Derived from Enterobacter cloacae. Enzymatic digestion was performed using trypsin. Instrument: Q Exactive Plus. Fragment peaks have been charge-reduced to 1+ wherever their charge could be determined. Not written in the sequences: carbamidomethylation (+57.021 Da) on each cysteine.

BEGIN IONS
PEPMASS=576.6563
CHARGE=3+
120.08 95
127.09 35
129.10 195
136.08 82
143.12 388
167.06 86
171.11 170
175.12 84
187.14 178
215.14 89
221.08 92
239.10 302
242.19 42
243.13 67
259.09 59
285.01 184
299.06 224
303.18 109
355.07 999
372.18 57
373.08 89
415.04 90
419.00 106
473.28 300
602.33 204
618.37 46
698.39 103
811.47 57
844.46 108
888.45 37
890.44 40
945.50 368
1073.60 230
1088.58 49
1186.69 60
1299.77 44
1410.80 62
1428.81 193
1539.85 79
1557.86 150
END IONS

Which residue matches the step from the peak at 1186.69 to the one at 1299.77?
With a residue mass of 113.08, leucine or isoleucine (L/I) matches the gap of 113.08.

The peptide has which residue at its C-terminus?
That is arginine (R).

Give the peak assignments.
ion	m/z
y1 +R	175.12
y3 +GA	303.18
y5 +GL	473.28
y6 +E	602.33
y8 +EL	844.46
y9 +T	945.50
y10 +K	1073.60
y11 +L	1186.69
y12 +L	1299.77
y13 +E	1428.81
y14 +E	1557.86
b2 +GL	171.11
y7-NH3	698.39
y13-H2O	1410.80
y14-H2O	1539.85
a2	143.12
int. LE-CO	215.14
int. LK	242.19
int. LE	243.13
int. EE	259.09
int. LEE	372.18

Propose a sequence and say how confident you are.
GLEELLKTELEGLGAR [firm, 99%]

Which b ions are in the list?
b2.

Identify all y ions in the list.
y1, y3, y5, y6, y8, y9, y10, y11, y12, y13 and y14.

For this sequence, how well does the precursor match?
m/z calculated: 576.6561. Resulting error: +0.3 ppm.

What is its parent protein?
Ribosomal RNA large subunit methyltransferase K/L (rlmKL, A0A7H8UIZ8), residues 11 to 26.